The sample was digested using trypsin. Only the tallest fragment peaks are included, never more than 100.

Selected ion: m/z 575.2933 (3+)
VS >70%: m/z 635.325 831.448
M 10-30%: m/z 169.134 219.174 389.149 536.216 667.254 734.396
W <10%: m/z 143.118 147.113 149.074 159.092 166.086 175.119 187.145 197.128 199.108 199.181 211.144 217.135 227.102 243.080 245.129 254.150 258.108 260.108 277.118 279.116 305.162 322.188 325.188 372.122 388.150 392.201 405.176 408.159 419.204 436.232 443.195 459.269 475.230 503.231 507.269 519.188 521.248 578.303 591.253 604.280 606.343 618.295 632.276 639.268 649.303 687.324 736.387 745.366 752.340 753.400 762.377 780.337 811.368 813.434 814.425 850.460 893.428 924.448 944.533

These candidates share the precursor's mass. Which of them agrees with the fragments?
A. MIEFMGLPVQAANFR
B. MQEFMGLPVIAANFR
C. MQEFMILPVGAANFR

Option C.

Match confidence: 0.99
Assigned peaks: int. PV-CO = 169.134 | y1 = 175.119 | int. PV = 197.128 | int. LP = 211.144 | b2-NH3 = 243.080 | int. PVG = 254.150 | int. QE = 258.108 | b2 = 260.108 | int. EF = 277.118 | int. FM = 279.116 | y2-NH3 = 305.162 | y2 = 322.188 | int. PVGA = 325.188 | b3-NH3 = 372.122 | b3 = 389.149 | int. FMI = 392.201 | int. QEF = 405.176 | int. EFM = 408.159 | y3-NH3 = 419.204 | y3 = 436.232 | y4 = 507.269 | b4-NH3 = 519.188 | b4 = 536.216 | y5 = 578.303 | y6-NH3 = 618.295 | y6 = 635.325 | a5 = 639.268 | b5 = 667.254 | y7 = 734.396 | b6 = 780.337 | y8-NH3 = 814.425 | y8 = 831.448 | b7 = 893.428 | y9 = 944.533